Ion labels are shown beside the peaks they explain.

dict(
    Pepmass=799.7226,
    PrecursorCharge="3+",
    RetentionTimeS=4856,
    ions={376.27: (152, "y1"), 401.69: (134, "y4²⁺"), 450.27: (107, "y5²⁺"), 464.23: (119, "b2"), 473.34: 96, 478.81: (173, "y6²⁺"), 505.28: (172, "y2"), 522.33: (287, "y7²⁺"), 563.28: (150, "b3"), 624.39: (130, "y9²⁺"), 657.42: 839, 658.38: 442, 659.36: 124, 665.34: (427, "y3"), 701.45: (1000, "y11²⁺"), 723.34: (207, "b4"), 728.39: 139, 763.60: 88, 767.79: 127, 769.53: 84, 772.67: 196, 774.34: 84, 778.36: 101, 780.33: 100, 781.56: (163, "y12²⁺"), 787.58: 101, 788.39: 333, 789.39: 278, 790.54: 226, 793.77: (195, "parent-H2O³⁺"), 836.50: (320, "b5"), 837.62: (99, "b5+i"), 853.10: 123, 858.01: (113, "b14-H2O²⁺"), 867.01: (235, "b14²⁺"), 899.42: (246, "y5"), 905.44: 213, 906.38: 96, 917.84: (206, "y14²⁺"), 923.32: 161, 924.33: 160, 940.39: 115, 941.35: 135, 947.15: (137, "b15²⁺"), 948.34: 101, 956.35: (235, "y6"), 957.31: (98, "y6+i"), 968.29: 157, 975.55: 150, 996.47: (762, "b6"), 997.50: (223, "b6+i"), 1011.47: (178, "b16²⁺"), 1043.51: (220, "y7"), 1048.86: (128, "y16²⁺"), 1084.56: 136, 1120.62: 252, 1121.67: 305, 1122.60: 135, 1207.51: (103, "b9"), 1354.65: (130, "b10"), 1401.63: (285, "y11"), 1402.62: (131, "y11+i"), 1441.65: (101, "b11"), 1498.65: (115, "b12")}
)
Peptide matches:
1. [TMT6plex]-AYVC[Carbamidomethyl]LC[Carbamidomethyl]PGGFSGPHC[Carbamidomethyl]EK[TMT6plex] (99%)
Modified residues: a TMT 6/10/11-plex tag on the N-terminus, carbamidomethylation on C4, carbamidomethylation on C6, carbamidomethylation on C15 and a TMT 6/10/11-plex tag on K17; Formula: C99[13C]8H163N25[15N]2O29S3; Theoretical neutral mass: 2396.1481 Da; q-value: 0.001; Protein: Agrin (AGRN, O00468); Location: 1842-1858; Species: Homo sapiens; Observed mass: 2396.146 Da; Cleavage: one end was not made by the enzyme; Residues whose order the peaks leave open: P7-G8

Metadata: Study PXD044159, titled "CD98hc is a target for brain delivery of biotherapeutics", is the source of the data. Species of origin: Homo sapiens. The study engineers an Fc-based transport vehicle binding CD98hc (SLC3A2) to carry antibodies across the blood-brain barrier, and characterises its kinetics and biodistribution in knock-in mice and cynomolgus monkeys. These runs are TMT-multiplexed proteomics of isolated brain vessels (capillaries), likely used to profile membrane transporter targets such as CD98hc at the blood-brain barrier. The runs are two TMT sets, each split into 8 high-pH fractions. The protease used was trypsin. Spectra from Orbitrap Fusion, fragmentation method CID. Fragment tolerance: 0.5 m/z.